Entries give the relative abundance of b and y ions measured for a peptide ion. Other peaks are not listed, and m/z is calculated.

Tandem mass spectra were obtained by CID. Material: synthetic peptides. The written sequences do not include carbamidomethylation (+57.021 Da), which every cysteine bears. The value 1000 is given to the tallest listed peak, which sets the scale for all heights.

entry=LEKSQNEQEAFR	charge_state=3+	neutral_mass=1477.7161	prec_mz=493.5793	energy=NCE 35
m/z (Th)	Abundance	assignment
175.119	40	y1
186.118	20	b3++
197.116	20	y3++
229.634	10	b4++
243.134	210	b2
261.637	20	y4++
293.663	10	b5++
322.187	90	y2
325.666	80	y5++
350.685	40	b6++
371.229	20	b3
390.188	30	y6++
393.224	230	y3
415.206	210	b7++
447.209	30	y7++
458.261	70	b4
479.235	320	b8++
522.267	360	y4
543.757	170	b9++
554.755	10	y9++
579.275	30	b10++
618.802	1000	y10++
650.326	200	y5
683.323	250	y11++
700.362	230	b6
779.368	60	y6
829.405	60	b7

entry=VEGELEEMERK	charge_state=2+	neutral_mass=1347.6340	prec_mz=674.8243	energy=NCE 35
m/z (Th)	Abundance	assignment
229.118	60	b2
286.140	30	b3
303.214	140	y2
346.673	30	y5++
411.195	60	y6++
415.182	100	b4
432.257	80	y3
467.737	70	y7++
528.266	140	b5
532.258	50	y8++
560.769	660	y9++
563.297	140	y4
601.772	80	b10++
625.290	200	y10++
657.309	1000	b6
692.340	150	y5
786.352	30	b7
821.382	180	y6
917.392	50	b8
934.466	200	y7
1046.435	70	b9
1063.509	30	y8
1120.530	160	y9
1202.536	100	b10
1249.573	20	y10

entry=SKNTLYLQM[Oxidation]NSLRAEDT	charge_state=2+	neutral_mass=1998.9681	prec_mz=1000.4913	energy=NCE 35
m/z (Th)	Abundance	assignment
526.737	35	y9++
544.309	71	b5
591.273	118	y5
704.357	47	y6
705.358	12	b12++
707.372	71	b6
783.409	165	b13++
785.383	12	y13++
791.389	71	y7
818.927	118	b14++
820.456	118	b7
883.449	282	b15++
892.928	35	y15++
905.432	94	y8
940.962	1000	b16++
948.515	71	b8
956.975	35	y16++
1052.468	118	y9
1095.550	24	b9
1180.526	165	y10
1209.593	35	b10
1293.610	224	y11
1296.625	24	b11
1409.709	71	b12
1456.674	259	y12
1569.758	35	y13
1670.805	47	y14
1784.848	35	y15